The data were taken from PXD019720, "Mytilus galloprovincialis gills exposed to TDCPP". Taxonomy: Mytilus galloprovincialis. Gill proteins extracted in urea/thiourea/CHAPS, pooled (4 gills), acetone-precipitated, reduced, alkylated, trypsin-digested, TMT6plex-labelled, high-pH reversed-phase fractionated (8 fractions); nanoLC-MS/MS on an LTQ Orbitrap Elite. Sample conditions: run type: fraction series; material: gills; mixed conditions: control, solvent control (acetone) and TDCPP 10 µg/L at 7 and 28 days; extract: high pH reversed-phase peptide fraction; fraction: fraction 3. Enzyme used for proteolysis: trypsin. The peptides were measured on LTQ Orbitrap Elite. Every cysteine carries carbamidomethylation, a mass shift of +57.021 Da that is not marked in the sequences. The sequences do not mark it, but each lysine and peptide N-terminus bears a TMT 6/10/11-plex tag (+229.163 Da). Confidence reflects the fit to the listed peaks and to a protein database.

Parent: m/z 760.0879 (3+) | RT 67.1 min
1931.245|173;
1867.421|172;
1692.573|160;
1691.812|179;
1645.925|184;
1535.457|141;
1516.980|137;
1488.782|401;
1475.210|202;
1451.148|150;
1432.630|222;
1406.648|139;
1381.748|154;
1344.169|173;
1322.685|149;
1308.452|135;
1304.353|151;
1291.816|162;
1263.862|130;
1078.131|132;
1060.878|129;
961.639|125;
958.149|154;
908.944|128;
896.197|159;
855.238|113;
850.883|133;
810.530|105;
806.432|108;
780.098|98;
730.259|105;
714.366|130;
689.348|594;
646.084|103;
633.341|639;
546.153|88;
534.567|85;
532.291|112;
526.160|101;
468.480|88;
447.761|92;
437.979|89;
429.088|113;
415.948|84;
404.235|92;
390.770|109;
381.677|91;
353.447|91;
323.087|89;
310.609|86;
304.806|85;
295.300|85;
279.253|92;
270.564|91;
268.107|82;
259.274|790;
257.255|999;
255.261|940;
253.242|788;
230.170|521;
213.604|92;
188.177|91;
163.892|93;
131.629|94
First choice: SSGATPSQENEDLKK, high, 90%
Mods: only the fixed ones
Molecular formula: C88[13C]12H167N22[15N]3O34
Monoisotopic mass: 2277.2421 Da
Share of listed intensity explained: 15%
Cleavages seen: 5 of 14
From protein: Ribosome-binding protein 1 (MGAL_10B058790, A0A8B6CZE9)
Position in protein: 692-706
Species: Mytilus galloprovincialis
Assigned peaks: 961.639 y4; 1645.925 y10; 404.235 b2; 532.291 b4; 633.341 b5; 1432.630 b12; 230.170 whole tag